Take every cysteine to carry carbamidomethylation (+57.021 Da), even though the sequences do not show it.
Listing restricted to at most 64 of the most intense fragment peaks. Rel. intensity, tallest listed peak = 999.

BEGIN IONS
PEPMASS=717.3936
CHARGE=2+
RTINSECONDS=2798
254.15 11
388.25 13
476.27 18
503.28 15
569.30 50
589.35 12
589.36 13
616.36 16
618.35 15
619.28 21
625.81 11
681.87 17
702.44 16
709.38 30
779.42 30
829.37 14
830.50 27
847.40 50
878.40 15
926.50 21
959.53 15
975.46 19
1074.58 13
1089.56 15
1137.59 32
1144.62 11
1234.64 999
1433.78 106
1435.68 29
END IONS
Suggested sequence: AKPPNFYIDQIK [99%]
Mods: none | Formula: C68H104N16O18 | Calculated monoisotopic mass: 1432.7715 Da | Share of listed intensity explained: 80% | Backbone bonds with an ion: 8 of 11 | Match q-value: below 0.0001
Fragment ions: 388.25 y3; 503.28 y4; 616.36 y5; 779.42 y6; 926.50 y7; 1137.59 y9; 569.30 y9²⁺; 1234.64 y10; 681.87 y11²⁺; 1433.78 precursor; 619.28 internal PPNFY
Further peaks fit a co-eluting peptide: AGYANEQLLIESK, charge 2, m/z 718.37; its peaks: 476.27 y4; 589.36 y5; 702.44 y6; 830.50 y7; 847.40 b8; 959.53 y8; 1144.62 y10

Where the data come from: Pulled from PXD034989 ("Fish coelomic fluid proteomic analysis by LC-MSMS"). The proteins had been digested by trypsin. Spectra from timsTOF Pro.